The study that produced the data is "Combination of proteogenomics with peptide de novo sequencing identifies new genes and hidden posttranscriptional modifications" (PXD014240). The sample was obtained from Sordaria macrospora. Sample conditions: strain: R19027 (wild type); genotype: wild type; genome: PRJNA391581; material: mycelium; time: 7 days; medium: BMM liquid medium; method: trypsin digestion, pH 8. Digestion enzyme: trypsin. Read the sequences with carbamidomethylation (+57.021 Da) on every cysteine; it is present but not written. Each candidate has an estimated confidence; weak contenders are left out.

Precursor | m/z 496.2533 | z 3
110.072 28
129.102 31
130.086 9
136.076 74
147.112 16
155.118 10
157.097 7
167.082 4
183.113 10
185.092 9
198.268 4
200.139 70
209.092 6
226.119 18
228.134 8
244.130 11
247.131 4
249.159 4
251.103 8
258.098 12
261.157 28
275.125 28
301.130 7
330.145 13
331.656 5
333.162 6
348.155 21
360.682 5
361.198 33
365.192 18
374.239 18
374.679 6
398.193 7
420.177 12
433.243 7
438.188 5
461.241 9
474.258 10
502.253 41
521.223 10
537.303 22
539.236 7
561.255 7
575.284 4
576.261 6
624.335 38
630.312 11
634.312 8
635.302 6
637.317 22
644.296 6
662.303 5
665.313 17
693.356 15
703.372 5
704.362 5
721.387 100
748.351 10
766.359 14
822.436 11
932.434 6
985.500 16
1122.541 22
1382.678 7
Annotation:
110.07: imm. H
129.10: y1-H2O
130.09: y1-NH3
136.08: imm. Y
147.11: y1
157.10: internal PS-CO
167.08: internal PS-H2O
185.09: internal PS
200.14: a2
228.13: b2
244.13: y2-NH3
247.13: internal HH-CO
251.10: internal SY
261.16: y2
275.13: internal HH
301.13: internal HY
330.15: internal PSY-H2O
333.16: b5²⁺
348.16: internal PSY
361.20: y6²⁺
365.19: b3
374.24: y3
374.68: b6-H2O²⁺
438.19: internal HHY
461.24: internal PSYL
474.26: a4
502.25: b4
537.30: y4
539.24: internal HHYT
575.28: internal PSYLN
624.34: y5
630.31: y10²⁺
637.32: a5
662.30: b11-NH3²⁺
665.31: b5
703.37: y6-H2O
704.36: y6-NH3
721.39: y6
748.35: b6-H2O
766.36: b6
822.44: y7
932.43: b8-H2O
985.50: y8
Suggested sequence: NIHHYTPSYLNK
Probability correct: 0.99
PTMs: none; Precursor mass error: +1.1 ppm; Share of listed intensity explained: 81%; From protein: Catalase (SMACR_06468, A0A8S8ZN54); Residues: 430-441; Taxon: Sordaria macrospora; Observed mass: 1485.738 Da; Stretches of unproven order: N1-I2